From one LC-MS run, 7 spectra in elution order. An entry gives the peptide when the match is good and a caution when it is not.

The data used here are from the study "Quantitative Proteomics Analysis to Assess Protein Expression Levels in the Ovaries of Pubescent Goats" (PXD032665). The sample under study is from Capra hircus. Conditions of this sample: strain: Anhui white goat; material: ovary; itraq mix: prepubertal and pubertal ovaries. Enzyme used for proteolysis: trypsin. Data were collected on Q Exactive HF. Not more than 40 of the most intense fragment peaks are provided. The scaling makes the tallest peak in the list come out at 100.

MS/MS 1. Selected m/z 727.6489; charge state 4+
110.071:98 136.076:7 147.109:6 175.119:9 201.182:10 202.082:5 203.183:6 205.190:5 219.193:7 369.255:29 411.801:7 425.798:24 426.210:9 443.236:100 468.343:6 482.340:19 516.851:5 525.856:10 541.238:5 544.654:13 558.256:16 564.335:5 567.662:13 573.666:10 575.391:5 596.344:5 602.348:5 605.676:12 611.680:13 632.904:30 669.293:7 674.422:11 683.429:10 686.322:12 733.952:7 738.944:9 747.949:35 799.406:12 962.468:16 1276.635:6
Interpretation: (+304.21)-K(+304.21)LISVDTEHSNIYLQN(+0.98)GPNR (confidence 0.99)
Monoisotopic mass: 2906.5711 Da
Neutral mass: 2906.566 Da
Fragment ions: {"imm H": 110.07, "imm Y": 136.08, "y1": 175.12, "int. SN": 202.08, "b1++": 369.26, "b2++": 425.80, "y4-NH3": 426.21, "y4": 443.24, "b3++": 482.34, "b4-H2O++": 516.85, "b4++": 525.86, "y5-NH3": 541.24, "b9+++": 544.65, "y5": 558.26, "b10+++": 573.67, "b5++": 575.39, "b11+++": 611.68, "b6++": 632.90, "y6-NH3": 669.29, "b7-H2O++": 674.42, "b7++": 683.43, "y6": 686.32, "b8-H2O++": 738.94, "b8++": 747.95, "y7": 799.41, "y8": 962.47, "y11": 1276.64}

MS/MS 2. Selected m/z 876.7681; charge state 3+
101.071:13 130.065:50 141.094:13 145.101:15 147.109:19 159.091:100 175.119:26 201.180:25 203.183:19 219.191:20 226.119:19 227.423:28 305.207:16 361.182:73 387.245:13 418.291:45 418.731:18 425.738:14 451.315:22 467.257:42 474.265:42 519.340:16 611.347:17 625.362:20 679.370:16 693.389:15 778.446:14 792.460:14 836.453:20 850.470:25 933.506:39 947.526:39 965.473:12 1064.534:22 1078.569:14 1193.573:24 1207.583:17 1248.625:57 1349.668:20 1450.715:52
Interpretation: (+304.21)-LTC(+57.02)VGNDEWSSQPPQC(+71.04)K(+304.21) (confidence 0.90)
Monoisotopic mass: 2627.2933 Da
Neutral mass: 2627.282 Da
Fragment ions: {"imm Q": 101.07, "imm W": 159.09, "b1": 418.29, "y4++": 425.74, "y1": 451.32, "y5++": 474.27, "b2": 519.34, "y2": 625.36, "b3": 679.37, "b4": 778.45, "y4": 850.47, "y5": 947.53, "b7": 1064.53, "b8": 1193.57}

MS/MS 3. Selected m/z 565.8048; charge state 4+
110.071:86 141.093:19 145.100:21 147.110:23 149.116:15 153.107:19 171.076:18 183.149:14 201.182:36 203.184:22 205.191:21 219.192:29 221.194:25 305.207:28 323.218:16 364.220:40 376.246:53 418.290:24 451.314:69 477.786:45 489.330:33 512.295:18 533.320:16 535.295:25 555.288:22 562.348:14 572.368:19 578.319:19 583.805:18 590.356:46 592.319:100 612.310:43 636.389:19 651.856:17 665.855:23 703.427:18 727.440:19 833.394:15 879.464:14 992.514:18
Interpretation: (+304.21)-AITHLNN(+0.98)NFM(+15.99)FGQK(+304.21) (confidence 0.65) or (+304.21)-AITHLN(+0.98)NNFM(+15.99)FGQK(+304.21) (confidence 0.20) or (+304.21)-AITHLNNN(+0.98)FM(+15.99)FGQK(+304.21) (confidence 0.10)
The peaks do not settle the modification site.
Neutral mass: 2259.190 Da
Fragment ions (first sequence): {"imm H": 110.07, "b4++": 364.22, "b1": 376.25, "y1": 451.31, "b6++": 477.79, "b2": 489.33, "b7++": 535.30, "y2-NH3": 562.35, "b3-H2O": 572.37, "b8-NH3++": 583.81, "b8++": 592.32, "y3": 636.39, "b9++": 665.86, "b4": 727.44}

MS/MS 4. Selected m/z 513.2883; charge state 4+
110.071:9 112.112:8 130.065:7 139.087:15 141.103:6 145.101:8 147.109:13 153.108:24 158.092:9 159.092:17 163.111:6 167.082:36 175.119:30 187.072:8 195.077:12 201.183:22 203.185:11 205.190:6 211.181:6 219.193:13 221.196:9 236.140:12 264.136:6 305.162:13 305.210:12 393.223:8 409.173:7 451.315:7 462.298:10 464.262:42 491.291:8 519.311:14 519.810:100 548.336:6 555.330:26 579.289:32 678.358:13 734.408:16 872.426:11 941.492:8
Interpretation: no confident match
Neutral mass: 2049.124 Da

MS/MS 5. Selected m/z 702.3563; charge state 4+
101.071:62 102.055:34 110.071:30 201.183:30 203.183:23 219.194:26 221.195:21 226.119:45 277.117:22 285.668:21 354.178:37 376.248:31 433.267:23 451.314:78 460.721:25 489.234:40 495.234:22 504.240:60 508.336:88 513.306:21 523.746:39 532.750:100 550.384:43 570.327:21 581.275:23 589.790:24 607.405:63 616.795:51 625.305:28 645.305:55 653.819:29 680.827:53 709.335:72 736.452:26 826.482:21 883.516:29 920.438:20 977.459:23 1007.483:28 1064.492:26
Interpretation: (+304.21)-AH(+57.02)YEDSPQQVFSTEFEVK(+304.21) (confidence 0.55) or (+304.21)-AHYED(+57.02)SPQQVFSTEFEVK(+304.21) (confidence 0.05) or (+304.21)-AHYE(+57.02)DSPQQVFSTEFEVK(+304.21) (confidence 0.05) or something unlisted (confidence 0.35)
The peaks do not settle the modification site.
Neutral mass: 2805.396 Da
Fragment ions (first sequence): {"imm Q": 101.07, "imm E": 102.06, "imm H": 110.07, "int. PQ": 226.12, "int. EF": 277.12, "b2++": 285.67, "int. PQQ": 354.18, "b1": 376.25, "y1": 451.31, "b5++": 489.23, "b6-H2O++": 523.75, "b6++": 532.75, "y2": 550.38, "b2": 570.33, "b7++": 581.28, "b8++": 645.31, "b9++": 709.34, "b5": 977.46, "b6": 1064.49}

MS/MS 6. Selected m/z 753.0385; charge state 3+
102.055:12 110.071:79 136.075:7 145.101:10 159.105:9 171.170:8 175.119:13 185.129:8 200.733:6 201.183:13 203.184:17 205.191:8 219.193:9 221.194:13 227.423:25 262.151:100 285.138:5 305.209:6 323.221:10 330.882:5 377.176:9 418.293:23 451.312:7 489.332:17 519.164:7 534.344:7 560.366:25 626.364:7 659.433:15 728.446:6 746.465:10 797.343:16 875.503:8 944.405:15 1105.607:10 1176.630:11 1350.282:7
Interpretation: (+304.21)-LAAVSETEAHFYEQN(+0.98)SR (confidence 0.99)
Monoisotopic mass: 2256.0965 Da
Neutral mass: 2256.094 Da
Fragment ions: {"imm E": 102.06, "imm H": 110.07, "imm Y": 136.08, "y1": 175.12, "y2": 262.15, "cleaved tag": 305.21, "y3": 377.18, "b1": 418.29, "b2": 489.33, "b3": 560.37, "b4": 659.43, "b5-H2O": 728.45, "b5": 746.47, "y6": 797.34, "b6": 875.50, "y7": 944.41, "b8": 1105.61, "b9": 1176.63}

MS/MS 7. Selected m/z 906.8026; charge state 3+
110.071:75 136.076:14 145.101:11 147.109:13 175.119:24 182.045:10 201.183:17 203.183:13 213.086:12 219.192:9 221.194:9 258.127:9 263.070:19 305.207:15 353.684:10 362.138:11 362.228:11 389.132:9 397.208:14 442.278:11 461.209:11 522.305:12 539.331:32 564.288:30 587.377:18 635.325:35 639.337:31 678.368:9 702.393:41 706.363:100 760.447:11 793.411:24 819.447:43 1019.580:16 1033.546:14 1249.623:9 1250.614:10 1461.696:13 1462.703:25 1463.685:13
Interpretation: (+304.21)-GYNPGLLVHPDLAYLQAEGGGDR isolated at M+2 (confidence 0.90)
Monoisotopic mass: 2715.3923 Da
Neutral mass: 2717.386 Da (M+2 peak)
Fragment ions: {"imm H": 110.07, "imm Y": 136.08, "y1": 175.12, "b1": 362.23, "int. PDLA": 397.21, "y5": 461.21, "b3": 639.34, "b5": 793.41, "b7": 1019.58, "y12": 1249.62, "y14": 1461.70, "y14 isotope": 1462.70}